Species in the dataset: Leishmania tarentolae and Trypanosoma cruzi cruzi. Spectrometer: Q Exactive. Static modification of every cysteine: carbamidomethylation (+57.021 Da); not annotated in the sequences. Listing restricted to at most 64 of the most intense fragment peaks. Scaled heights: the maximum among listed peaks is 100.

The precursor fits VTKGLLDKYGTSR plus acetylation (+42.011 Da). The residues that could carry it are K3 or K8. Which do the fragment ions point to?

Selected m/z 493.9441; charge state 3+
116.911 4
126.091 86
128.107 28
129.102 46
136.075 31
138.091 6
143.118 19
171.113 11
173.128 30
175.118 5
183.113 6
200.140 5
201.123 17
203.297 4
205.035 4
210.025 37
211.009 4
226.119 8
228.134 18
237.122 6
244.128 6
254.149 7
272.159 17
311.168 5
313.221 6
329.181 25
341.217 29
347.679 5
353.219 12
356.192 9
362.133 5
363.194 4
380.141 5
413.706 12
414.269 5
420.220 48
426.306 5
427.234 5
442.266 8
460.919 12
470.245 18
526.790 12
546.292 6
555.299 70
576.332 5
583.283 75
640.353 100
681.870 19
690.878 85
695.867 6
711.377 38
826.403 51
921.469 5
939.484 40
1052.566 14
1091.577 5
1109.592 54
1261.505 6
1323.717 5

The signal assigned to y10 2+ at 555.299, y7 at 826.403 and y10 at 1109.592 is compatible with K3 and not with K8. The modification is assigned to K3: VTK[Acetyl]GLLDKYGTSR.

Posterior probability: 0.99
Peak labels: 126.09 (Imm-K(ac)-NH3), 136.08 (Imm-Y), 143.12 (Imm-K(ac)), 171.11 (int GL), 173.13 (a2), 175.12 (y1), 183.11 (b2-H2O), 200.14 (int K[Acetyl]G-CO), 201.12 (b2), 228.13 (int K[Acetyl]G), 244.13 (int DK), 254.15 (int TK[Acetyl]-H2O), 272.16 (int TK[Acetyl]), 311.17 (int TK[Acetyl]G-H2O), 329.18 (int TK[Acetyl]G), 341.22 (int K[Acetyl]GL), 347.68 (y6-NH3 2+), 353.22 (b3-H2O), 356.19 (y6 2+), 363.19 (y3), 413.71 (y7 2+), 420.22 (y4), 427.23 (y11 3+), 442.27 (int TK[Acetyl]GL), 460.92 (y12 3+), 470.25 (y8 2+), 526.79 (y9 2+), 546.29 (y10-H2O 2+), 555.30 (y10 2+), 583.28 (y5), 640.35 (y11 2+), 681.87 (y12-H2O 2+), 690.88 (y12 2+), 711.38 (y6), 826.40 (y7), 921.47 (y8-H2O), 939.48 (y8), 1052.57 (y9), 1091.58 (y10-H2O), 1109.59 (y10)